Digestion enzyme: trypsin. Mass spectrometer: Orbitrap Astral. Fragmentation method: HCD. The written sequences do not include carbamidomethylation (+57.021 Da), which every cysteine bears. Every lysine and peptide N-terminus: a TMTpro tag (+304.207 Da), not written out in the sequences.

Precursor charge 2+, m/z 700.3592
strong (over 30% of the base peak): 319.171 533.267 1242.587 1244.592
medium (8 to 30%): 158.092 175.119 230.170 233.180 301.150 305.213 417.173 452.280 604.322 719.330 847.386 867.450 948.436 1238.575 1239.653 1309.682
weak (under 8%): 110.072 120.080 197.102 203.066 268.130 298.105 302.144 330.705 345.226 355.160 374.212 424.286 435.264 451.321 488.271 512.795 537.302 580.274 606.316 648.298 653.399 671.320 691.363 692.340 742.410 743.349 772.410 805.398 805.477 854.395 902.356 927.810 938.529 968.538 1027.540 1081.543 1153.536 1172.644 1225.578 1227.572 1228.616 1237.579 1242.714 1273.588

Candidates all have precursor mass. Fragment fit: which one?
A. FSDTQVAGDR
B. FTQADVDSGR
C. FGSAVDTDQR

Candidate B: FTQADVDSGR. Matched ions (b and y): 4 for A, 10 for B and 4 for C.

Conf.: 99%
Fragment matches: imm F 120.08, y1-NH3 158.09, y1 175.12, int DS 203.07, int TQA 301.15, y3-NH3 302.14, cleaved tag 305.21, y3 319.17, y4-NH3 417.17, a1 424.29, b1 452.28, y5 533.27, y6 648.30, y7 719.33, y8 847.39, b5 867.45, y9 948.44, b7 1081.54